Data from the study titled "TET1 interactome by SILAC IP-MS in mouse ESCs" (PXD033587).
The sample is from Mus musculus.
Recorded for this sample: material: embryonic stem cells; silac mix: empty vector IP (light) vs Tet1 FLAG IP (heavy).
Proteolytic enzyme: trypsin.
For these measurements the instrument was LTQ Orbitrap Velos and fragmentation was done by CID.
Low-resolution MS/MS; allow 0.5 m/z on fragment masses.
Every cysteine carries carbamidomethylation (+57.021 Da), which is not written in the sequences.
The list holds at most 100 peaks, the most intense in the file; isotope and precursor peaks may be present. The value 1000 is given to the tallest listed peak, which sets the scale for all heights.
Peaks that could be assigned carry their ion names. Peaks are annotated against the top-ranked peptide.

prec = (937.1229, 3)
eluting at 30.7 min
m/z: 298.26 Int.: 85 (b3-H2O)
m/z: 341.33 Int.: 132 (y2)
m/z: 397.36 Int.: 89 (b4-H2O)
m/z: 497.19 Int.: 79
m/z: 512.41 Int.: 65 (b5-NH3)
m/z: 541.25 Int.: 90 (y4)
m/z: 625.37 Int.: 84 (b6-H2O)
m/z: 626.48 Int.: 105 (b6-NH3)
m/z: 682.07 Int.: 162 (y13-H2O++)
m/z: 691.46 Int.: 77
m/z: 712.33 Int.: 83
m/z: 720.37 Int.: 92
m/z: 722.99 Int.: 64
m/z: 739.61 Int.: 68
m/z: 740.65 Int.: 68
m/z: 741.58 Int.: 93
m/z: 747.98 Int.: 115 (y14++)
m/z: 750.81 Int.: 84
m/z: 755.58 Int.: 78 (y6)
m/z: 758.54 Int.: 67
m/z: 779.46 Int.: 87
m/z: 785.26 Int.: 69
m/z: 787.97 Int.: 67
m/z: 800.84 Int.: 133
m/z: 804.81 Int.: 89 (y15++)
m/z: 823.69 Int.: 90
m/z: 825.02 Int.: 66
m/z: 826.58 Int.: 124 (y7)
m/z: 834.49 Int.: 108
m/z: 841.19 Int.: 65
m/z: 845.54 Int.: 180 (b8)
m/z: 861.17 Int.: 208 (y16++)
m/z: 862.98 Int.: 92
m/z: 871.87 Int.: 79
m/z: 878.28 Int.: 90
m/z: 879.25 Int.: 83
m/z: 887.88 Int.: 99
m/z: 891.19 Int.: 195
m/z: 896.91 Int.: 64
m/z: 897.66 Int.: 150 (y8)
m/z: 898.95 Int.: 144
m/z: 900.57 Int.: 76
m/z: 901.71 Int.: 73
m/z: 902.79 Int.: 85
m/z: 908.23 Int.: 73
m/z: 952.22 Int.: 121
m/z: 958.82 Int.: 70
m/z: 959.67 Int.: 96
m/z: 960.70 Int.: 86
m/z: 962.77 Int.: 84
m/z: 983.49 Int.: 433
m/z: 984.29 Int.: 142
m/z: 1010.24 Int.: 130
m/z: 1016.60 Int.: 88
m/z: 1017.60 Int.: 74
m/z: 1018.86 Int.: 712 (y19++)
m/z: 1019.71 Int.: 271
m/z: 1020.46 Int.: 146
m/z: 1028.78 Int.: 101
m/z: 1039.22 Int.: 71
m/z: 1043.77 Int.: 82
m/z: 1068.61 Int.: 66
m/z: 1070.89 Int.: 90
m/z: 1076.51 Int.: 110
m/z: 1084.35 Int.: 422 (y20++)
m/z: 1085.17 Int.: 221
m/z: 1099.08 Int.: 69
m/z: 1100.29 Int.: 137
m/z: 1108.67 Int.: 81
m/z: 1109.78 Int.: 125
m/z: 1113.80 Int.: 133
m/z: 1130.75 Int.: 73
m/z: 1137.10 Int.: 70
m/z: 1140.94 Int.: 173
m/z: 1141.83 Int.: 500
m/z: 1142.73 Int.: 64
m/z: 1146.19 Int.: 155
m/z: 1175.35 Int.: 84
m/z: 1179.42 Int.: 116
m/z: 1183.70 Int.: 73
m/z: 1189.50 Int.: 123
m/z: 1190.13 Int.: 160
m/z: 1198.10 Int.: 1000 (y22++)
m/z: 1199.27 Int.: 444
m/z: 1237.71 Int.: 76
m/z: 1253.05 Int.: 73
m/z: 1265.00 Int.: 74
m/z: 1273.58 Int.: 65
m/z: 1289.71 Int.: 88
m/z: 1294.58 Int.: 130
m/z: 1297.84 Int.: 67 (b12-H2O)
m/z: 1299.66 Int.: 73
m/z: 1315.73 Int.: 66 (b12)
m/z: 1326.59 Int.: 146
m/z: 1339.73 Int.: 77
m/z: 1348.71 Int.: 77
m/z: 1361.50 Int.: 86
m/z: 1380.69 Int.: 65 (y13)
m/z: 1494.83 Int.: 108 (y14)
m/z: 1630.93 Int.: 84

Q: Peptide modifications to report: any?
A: Yes. To report: a heavy SILAC label on K26.

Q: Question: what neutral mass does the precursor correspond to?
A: 2808.347 Da, obtained as 3 × (m/z − 1.00728).

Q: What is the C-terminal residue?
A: Residue: lysine (K).

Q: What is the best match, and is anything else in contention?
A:
#1 VDTVNNMADELINSGHSDAATIAEWK(+8) [99%]